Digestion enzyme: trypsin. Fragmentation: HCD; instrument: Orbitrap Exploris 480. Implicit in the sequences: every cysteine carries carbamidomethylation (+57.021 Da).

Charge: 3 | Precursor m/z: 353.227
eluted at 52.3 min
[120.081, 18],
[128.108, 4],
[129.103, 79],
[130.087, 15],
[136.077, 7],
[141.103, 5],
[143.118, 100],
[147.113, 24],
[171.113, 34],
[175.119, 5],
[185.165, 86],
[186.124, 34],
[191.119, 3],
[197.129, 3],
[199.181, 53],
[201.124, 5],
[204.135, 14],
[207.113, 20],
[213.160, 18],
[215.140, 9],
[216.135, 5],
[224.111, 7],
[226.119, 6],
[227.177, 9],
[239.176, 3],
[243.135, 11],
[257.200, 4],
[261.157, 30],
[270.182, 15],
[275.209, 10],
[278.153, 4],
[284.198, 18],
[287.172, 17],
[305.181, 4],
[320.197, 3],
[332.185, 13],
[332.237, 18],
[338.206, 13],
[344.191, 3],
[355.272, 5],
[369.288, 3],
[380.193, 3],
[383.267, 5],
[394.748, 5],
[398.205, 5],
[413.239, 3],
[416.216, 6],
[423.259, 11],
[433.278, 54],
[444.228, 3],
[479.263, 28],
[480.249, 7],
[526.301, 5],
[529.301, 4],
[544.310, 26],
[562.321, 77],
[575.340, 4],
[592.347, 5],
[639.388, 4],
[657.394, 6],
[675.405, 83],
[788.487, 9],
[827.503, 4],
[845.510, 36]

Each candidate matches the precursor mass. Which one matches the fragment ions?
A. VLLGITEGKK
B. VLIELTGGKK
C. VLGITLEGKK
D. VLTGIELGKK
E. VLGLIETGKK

E

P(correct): 0.99
Annotation:
- 147.113: y1
- 275.209: y2
- 433.278: y4
- 562.321: y5
- 675.405: y6
- 338.206: y6^2
- 788.487: y7
- 394.748: y7^2
- 845.510: y8
- 423.259: y8^2
- 213.160: b2
- 270.182: b3
- 383.267: b4
- 129.103: y1-H2O
- 130.087: y1-NH3
- 257.200: y2-H2O
- 544.310: y5-H2O
- 657.394: y6-H2O
- 827.503: y8-H2O
- 185.165: a2
- 355.272: a4
- 143.118: int(LG-CO)
- 171.113: int(LG)
- 186.124: int(GK)
- 199.181: int(LI-CO)
- 215.140: int(IE-CO)
- 227.177: int(LI)
- 243.135: int(IE)
- 284.198: int(LGL)
- 287.172: int(TGK)
- 413.239: int(GLIE)
- 416.216: int(ETGK)